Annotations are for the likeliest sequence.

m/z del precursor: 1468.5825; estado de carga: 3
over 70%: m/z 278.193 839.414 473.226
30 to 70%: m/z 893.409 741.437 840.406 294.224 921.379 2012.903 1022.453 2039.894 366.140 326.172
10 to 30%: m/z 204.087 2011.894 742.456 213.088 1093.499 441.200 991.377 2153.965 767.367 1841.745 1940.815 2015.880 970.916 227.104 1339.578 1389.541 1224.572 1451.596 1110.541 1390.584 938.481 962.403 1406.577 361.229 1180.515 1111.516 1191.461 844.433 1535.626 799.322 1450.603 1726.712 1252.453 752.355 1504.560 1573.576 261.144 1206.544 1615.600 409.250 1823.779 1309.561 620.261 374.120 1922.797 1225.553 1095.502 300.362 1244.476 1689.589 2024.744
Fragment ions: 294.224 y2 +IR(+6.02), 409.250 y3 +D, 767.367 y7, 991.377 y9 +GS(+79.97), 1191.461 y11 +AE, 1095.502 b10, 1224.572 b11 +E, 1339.578 b12 +D, 1726.712 b15 +EEE, 1841.745 b16 +D, 921.379 b16^2, 1940.815 b17 +V, 970.916 b17^2, 2039.894 b18 +V, 893.409 y9-98, 1022.453 y10-98, 1093.499 y11-98, 1389.541 y13-98, 1504.560 y14-98, 2024.744 y18-98, 1206.544 b11-18, 1450.603 b13-18, 1451.596 b13-17, 1922.797 b17-18, 962.403 b17-17^2, 2011.894 a18, 374.120 int EDE, 2012.903 a18 13C
Proposed peptide: EMGSQEGTR(+6.02)LEDEEEDVVIEDFEEDS(+79.97)EAEGS(+79.97)GGEDDIR(+6.02)
Match probability: 0.90
Not ruled out: n/a
Calculated monoisotopic mass: 4402.7032 Da | Mass error: +5.1 ppm | Matched intensity: 41% | Source protein: Telomerase-binding protein EST1A (SMG6, Q86US8) | Residues: 1166-1203 | Measured neutral mass: 4402.726 Da

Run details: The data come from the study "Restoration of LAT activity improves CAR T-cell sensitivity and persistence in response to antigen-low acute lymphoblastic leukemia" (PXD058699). The sample material stems from Homo sapiens. The sample: strain: Jurkat (CD22BBz CAR clone) co-incubated with NALM6; material: cells; time: 15 min co-incubation; extract: phosphopeptides (TiO2 and Fe-NTA enrichment); fraction: high pH fraction 6. Proteins were digested with trypsin. Instrument: Q Exactive HF-X; fragmentation: HCD.